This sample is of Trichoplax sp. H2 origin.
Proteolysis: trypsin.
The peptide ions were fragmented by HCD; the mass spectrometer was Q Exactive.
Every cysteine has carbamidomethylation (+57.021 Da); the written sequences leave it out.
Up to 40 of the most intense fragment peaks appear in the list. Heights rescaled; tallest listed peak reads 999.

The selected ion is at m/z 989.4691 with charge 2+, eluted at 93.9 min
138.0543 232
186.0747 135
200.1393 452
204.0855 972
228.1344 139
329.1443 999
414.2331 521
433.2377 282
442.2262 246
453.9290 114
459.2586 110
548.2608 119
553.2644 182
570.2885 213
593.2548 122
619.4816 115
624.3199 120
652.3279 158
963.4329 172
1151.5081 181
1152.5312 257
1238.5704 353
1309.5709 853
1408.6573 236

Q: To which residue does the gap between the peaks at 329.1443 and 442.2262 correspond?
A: Subtraction gives 113.0819, which matches the residue mass of leucine or isoleucine (L/I) (113.0841).

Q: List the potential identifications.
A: VDNIQVASSTTEANDQGTK
Assignment confidence: 99%

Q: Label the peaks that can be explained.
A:
- int NI-CO, 200.1393
- int NI, 228.1344
- b3, 329.1443
- a4, 414.2331
- y4, 433.2377
- b4, 442.2262
- y5, 548.2608
- b5-NH3, 553.2644
- b5, 570.2885
- b6-NH3, 652.3279
- y9, 963.4329
- y11, 1151.5081
- y12, 1238.5704
- y13, 1309.5709
- y14, 1408.6573

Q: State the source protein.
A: Fimbrin (TRIADDRAFT_59481, B3S5U7, Trichoplax adhaerens), residues 94 to 112.

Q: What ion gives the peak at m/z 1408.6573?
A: Assignment for m/z 1408.6573: y14, i.e. the last 14 residues (VASSTTEANDQGTK), charge 1+.

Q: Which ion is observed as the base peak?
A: The peak at m/z 329.1443 comes from b3, that is, the first 3 residues (VDN), charge 1+.